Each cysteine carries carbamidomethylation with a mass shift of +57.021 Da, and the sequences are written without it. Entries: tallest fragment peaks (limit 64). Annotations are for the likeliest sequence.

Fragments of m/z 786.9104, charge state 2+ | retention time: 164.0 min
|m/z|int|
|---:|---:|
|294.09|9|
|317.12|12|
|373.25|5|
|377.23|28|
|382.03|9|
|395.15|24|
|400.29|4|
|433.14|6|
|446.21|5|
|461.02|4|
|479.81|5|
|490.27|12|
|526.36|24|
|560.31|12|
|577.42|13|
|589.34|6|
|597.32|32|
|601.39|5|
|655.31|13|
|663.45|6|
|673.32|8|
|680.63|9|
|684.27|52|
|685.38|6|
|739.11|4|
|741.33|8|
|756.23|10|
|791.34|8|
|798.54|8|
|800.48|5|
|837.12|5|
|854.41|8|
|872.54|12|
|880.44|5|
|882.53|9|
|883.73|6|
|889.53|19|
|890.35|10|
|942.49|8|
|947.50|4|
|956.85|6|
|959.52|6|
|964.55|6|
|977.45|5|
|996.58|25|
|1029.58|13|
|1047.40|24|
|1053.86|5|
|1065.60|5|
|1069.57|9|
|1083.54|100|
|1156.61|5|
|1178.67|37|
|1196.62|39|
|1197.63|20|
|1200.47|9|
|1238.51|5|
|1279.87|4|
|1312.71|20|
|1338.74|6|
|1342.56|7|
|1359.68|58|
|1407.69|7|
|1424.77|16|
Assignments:
294.09	y2+ +FK
395.15	y3+ +T
526.36	y4+ +M
597.32	y5+ +A
684.27	y6+ +S
882.53	y8+ +VV
996.58	y9+ +N
1083.54	y10+ +S
1196.62	y11+ +L
1359.68	y12+ +Y
680.63	y12++
377.23	b3+ +NVY
490.27	b4+ +L
577.42	b5+ +S
889.53	b8+ +NVV
1047.40	b10+ +SA
1178.67	b11+ +M
1279.87	b12+ +T
1065.60	y10-H2O+
1342.56	y12-NH3+
560.31	b5-NH3+
673.32	b6-H2O+
872.54	b8-NH3+
959.52	b9-NH3+
1029.58	b10-H2O+
663.45	a6+
685.38	y6+ M+1
883.73	y8+ M+1
890.35	b8+ M+1
1197.63	y11+ M+1
Hits: {"NVYLSNVVSAMTFK": "very high"}
PTMs: none
Molecular formula: C71H113N17O21S
Calculated mass: 1571.8018 Da
Error: +2.8 ppm
Explained intensity: 72%
Taxon: Leishmania donovani

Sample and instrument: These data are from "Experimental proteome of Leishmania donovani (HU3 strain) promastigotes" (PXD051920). Source organism: Leishmania donovani. Experimental condition: strain: HU3; material: promastigote cells; time: mid-logarithmic growth phase; medium: RPMI with 10% fetal bovine serum and hemin. Digestion enzyme: trypsin. Run on LTQ Orbitrap Velos. Expect fragment mass errors of up to 0.5 m/z.